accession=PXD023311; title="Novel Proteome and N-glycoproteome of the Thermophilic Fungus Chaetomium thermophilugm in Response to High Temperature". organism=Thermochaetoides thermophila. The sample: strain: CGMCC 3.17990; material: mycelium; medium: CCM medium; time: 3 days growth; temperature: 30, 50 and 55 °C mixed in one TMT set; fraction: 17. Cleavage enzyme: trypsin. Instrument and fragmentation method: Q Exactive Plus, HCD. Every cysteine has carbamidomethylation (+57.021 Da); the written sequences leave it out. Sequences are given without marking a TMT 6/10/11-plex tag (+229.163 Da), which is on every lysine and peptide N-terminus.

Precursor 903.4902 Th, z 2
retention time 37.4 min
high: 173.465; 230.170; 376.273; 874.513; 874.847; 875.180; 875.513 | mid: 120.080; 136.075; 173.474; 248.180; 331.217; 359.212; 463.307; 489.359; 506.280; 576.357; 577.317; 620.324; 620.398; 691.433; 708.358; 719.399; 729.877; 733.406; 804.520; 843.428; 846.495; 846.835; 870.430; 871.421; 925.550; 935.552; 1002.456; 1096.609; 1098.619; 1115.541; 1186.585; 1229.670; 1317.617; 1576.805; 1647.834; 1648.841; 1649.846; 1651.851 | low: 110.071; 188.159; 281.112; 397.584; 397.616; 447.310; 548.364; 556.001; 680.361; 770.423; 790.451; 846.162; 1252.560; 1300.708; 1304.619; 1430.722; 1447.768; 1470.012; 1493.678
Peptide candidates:
  EFAMYMLAMLK (secure)
Mods: only the fixed ones
Calculated monoisotopic mass: 1804.9695 Da
Precursor mass error: -2.0 ppm
Share of listed intensity explained: 38%
Backbone bonds with an ion: 10 of 10
Annotated peaks:
120.080 immonium F
136.075 immonium Y
230.170 intact tag
331.217 a1
359.212 b1
376.273 y1
489.359 y2
506.280 b2
577.317 b3
620.398 y3
680.361 a4
691.433 y4
708.358 b4
804.520 y5
843.428 a5
871.421 b5
935.552 y6
1002.456 b6
1098.619 y7
1115.541 b7
1186.585 b8
1229.670 y8
1300.708 y9
1317.617 b9
1430.722 b10
1447.768 y10